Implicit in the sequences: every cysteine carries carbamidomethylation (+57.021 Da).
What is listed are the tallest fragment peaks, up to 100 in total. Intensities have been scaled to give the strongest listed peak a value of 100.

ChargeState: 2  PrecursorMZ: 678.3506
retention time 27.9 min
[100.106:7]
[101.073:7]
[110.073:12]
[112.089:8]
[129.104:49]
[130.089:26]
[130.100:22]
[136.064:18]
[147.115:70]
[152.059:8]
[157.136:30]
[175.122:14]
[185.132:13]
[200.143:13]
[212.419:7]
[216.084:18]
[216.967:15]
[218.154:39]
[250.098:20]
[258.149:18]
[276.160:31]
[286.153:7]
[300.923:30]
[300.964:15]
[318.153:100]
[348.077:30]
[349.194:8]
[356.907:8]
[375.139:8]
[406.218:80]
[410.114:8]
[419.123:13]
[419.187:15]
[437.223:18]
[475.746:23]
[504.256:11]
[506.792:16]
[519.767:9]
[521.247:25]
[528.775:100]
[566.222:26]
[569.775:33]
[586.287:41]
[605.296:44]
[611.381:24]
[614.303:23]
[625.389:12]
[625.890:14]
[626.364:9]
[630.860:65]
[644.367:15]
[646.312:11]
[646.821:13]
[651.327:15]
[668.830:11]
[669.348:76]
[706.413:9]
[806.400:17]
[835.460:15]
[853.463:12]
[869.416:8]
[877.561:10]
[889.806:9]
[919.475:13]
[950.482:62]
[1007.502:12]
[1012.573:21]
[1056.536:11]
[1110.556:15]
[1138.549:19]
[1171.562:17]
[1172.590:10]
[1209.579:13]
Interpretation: AIDHLREN[+0.9840]GMAK
Confidence in the match: secure
Intensity explained: 57%
Protein match: Elongation factor Ts (tsf, A0A2R8A0E4)
Protein positions: 37-48
Organism: Carnobacterium divergens
Neutral mass: 1354.687 Da
Stretches of unproven order: A1-I2
Marked peaks: 147.115 y1, 218.154 y2, 349.194 y3, 406.218 y4, 521.247 y5, 806.400 y7, 919.475 y8, 1056.536 y9, 528.775 y9^2, 1171.562 y10, 586.287 y10^2, 185.132 b2, 437.223 b4, 706.413 b6, 835.460 b7, 950.482 b8, 475.746 b8^2, 1007.502 b9, 504.256 b9^2, 1138.549 b10, 569.775 b10^2, 1209.579 b11, 605.296 b11^2, 129.104 y1-H2O, 130.089 y1-NH3, 200.143 y2-H2O, 519.767 y9-H2O^2, 157.136 a2, 1110.556 a10, 669.348 precursor-H2O^2, 286.153 int RE, 375.139 int N[+0.9840]GMA, 110.073 immonium H, 112.089 immonium R-NH3

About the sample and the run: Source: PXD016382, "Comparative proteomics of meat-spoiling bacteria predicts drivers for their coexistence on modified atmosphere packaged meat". Sample conditions: material: bacterial cells; medium: meat simulation medium; time: exponential growth phase. Proteins were subjected to digestion with trypsin. The peptide ions were fragmented by HCD; the mass spectrometer was Q Exactive HF-X.